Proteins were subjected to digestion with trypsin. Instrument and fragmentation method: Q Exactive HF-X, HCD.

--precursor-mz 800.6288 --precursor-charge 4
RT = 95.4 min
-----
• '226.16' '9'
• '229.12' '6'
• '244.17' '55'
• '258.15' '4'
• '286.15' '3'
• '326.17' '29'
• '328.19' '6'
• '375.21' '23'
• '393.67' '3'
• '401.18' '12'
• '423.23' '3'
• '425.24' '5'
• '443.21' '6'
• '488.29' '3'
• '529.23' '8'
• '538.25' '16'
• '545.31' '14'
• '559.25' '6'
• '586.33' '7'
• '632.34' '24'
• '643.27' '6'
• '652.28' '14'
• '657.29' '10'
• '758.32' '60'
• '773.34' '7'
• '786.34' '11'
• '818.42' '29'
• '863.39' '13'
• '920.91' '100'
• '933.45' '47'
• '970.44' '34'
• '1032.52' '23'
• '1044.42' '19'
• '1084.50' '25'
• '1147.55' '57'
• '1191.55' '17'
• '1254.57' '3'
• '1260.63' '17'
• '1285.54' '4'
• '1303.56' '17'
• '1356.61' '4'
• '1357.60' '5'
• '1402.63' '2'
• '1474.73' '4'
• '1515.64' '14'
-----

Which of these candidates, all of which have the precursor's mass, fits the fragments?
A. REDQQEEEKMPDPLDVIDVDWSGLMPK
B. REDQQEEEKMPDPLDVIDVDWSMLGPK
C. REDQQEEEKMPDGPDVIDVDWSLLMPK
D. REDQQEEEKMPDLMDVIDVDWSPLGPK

Which one? A, REDQQEEEKMPDPLDVIDVDWSGLMPK.

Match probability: 99%
Marked peaks: b(15)²⁺ at 920.91 | b(12)²⁺ at 758.32 | y(10) at 1147.55 | y(2) at 244.17 | y(8) at 933.45 | b(16)²⁺ at 970.44 | y(7) at 818.42 | DPL internal at 326.17 | b(18)²⁺ at 1084.50 | y(6) at 632.34 | y(9) at 1032.52 | y(3) at 375.21 | b(8) at 1044.42 | y(11) at 1260.63 | b(10) at 1303.56 | b(20)²⁺ at 1191.55 | PDPLD internal at 538.25 | y(5) at 545.31 | b(10)²⁺ at 652.28 | b(12) at 1515.64 | b(14)²⁺ at 863.39 | b(3) at 401.18 | b(6) at 786.34 | b(5) at 657.29 | y(2)-H2O at 226.16 | b(4) at 529.23 | LDV internal at 328.19 | DVID internal at 443.21 | LD internal at 229.12 | b(10)-H2O²⁺ at 643.27 | y(13) at 1474.73 | b(23)²⁺ at 1356.61 | EK internal at 258.15 | b(10)-H2O at 1285.54 | b(6)²⁺ at 393.67 | y(4) at 488.29 | PDPL internal at 423.23 | b(2) at 286.15